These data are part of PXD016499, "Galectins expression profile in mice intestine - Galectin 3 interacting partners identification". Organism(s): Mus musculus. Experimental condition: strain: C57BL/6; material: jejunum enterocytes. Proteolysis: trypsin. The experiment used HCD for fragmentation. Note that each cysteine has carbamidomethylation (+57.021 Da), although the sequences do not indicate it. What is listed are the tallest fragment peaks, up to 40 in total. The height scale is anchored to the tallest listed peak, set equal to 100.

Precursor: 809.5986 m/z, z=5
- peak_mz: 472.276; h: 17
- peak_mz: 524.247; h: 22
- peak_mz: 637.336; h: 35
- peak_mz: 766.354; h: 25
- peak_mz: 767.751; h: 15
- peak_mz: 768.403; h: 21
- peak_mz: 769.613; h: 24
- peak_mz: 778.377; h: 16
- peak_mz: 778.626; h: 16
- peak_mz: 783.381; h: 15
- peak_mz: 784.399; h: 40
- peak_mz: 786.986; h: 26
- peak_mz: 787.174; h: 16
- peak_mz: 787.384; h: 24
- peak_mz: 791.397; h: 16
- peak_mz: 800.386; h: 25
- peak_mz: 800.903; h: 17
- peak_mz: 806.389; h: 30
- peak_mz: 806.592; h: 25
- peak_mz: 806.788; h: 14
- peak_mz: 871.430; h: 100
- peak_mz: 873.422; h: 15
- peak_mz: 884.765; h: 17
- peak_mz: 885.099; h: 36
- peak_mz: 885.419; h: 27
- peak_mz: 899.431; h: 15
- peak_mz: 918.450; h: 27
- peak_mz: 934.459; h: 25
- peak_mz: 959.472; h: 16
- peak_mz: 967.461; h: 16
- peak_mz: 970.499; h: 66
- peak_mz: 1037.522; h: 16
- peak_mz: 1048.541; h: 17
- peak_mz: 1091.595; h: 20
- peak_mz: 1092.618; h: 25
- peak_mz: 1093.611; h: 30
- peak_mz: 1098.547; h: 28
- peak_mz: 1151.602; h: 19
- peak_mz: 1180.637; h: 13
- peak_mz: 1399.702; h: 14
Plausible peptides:
* NPQTHLKDPDM(ox)VWDFWSLRPESLHQVSFLFSDR 0.90
PTMs: oxidation on M11
Chemical formula: C184H267N49O53S
Calculated monoisotopic mass: 4042.9425 Da
Precursor error: +3.5 ppm
Explained intensity: 39%
Backbone bonds with an ion: 9 of 32
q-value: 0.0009
Residues the ladder does not order: N1-D8, P9-V12, W13-S22, L23-H24, F30-R33
Explained peaks:
524.247,y4
637.336,y5
784.399,y6
871.430,y7
884.765,y21 3+
885.099,y21 3+ 13C
899.431,b22 3+
934.459,b8
970.499,y8
1098.547,y9